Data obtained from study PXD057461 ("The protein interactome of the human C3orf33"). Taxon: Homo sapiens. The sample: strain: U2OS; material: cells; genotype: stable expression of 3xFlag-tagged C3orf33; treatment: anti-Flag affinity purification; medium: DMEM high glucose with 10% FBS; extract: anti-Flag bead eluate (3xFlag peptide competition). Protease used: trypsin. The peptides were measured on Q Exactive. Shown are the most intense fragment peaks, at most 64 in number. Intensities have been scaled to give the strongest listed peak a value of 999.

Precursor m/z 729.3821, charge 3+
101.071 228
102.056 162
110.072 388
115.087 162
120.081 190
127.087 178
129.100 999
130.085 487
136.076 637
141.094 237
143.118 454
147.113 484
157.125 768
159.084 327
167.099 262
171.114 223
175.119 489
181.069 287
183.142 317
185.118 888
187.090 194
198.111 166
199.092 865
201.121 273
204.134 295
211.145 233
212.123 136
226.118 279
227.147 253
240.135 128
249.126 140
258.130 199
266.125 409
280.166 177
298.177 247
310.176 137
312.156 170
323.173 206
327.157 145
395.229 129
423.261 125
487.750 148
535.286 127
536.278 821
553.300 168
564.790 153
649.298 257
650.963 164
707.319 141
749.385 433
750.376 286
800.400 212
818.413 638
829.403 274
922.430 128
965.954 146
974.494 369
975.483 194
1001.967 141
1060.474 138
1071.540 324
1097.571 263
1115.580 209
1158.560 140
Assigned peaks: imm Q = 101.071 | imm H = 110.072 | y1-NH3 = 130.085 | imm Y = 136.076 | y1 = 147.113 | b2 = 266.125 | int(PVT-H2O) = 280.166 | int(PVT) = 298.177 | y2 = 310.176 | int(PPQ) = 323.173 | int(PPVT) = 395.229 | y3 = 423.261 | y8 2+ = 487.750 | y9 2+ = 536.278 | int(PPVTSA) = 553.300 | int(PPQPND) = 649.298 | y6 = 749.385 | b8-H2O = 800.400 | b8 = 818.413 | y8 = 974.494 | y9 = 1071.540 | b11-H2O = 1097.571 | b11 = 1115.580
Best candidate: AH[Carbamidomethyl]PPVTSAPLSPPQPNDLYK (outside chance, 30%); or [Carbamidomethyl]-AHPPVTSAPLSPPQPNDLYK (outside chance, 5%)
The peaks do not settle the modification site.
Neutral mass: 2185.124 Da